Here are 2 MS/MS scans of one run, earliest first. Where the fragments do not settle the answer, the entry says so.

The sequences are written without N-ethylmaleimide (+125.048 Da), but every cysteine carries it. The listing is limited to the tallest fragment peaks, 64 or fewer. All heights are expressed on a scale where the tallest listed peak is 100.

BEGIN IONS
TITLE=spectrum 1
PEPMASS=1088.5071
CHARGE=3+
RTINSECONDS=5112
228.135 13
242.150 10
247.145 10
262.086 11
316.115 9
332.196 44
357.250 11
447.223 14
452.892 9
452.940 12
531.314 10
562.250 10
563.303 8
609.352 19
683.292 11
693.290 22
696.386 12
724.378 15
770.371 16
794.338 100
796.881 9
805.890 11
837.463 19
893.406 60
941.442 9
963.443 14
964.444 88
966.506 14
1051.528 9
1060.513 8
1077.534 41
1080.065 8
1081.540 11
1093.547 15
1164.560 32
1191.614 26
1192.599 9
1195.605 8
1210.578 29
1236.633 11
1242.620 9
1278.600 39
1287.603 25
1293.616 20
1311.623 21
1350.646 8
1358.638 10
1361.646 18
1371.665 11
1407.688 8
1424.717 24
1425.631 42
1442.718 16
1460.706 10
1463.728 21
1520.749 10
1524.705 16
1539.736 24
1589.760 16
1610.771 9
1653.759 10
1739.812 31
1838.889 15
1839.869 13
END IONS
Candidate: K(+8)MDLIDLEDETIDAEVM(ox)NSLAVTMDDFR(+10)
Probability: 99%
Not ruled out: none close
Precursor mass error: -1.7 ppm
Bonds covered: 22 of 27
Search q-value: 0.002
Fragment annotation: 262.086 internal M(ox)N; 316.115 internal DAE; 332.196 y2; 447.223 y3; 562.250 y4; 609.352 b5; 693.290 y5; 696.386 a6; 724.378 b6; 770.371 b13(2+); 794.338 y6; 796.881 b14-H2O(2+); 805.890 b14(2+); 837.463 b7; 893.406 y7; 964.444 y8; 966.506 b8; 1077.534 y9; 1081.540 b9; 1164.560 y10; 1210.578 b10; 1278.600 y11; 1293.616 b11-H2O; 1311.623 b11; 1361.646 y12-CH4SO; 1407.688 b12-NH3; 1424.717 b12; 1425.631 y12; 1460.706 y13-CH4SO; 1524.705 y13; 1539.736 b13; 1589.760 y14-CH4SO; 1610.771 b14; 1653.759 y14; 1739.812 b15; 1838.889 b16

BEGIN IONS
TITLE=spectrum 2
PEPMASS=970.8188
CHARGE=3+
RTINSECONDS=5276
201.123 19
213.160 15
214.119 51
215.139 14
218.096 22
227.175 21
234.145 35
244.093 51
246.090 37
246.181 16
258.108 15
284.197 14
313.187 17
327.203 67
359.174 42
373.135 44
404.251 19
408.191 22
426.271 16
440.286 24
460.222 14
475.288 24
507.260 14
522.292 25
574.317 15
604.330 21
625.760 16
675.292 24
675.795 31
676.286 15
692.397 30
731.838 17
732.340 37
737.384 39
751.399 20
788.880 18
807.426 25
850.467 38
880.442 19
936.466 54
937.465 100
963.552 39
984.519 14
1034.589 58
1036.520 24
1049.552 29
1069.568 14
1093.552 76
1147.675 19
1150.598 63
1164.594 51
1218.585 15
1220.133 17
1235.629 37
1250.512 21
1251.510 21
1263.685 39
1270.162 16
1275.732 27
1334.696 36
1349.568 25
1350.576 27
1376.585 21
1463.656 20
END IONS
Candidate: DQEVNFQEYVTFLGALALIYNEALK, carrying a sodium ion in place of a proton (+21.982 Da) at an undetermined site
Probability: 40%
Not ruled out: none close
Fragment annotation: 244.093 b2; 373.135 b3; 574.317 y5; 737.384 y6; 850.467 y7; 963.552 y8; 1034.589 y9; 1147.675 y10; 1220.133 y21(2+); 1275.732 y12

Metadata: Digestion protease: trypsin. These are HCD spectra acquired on Q Exactive HF.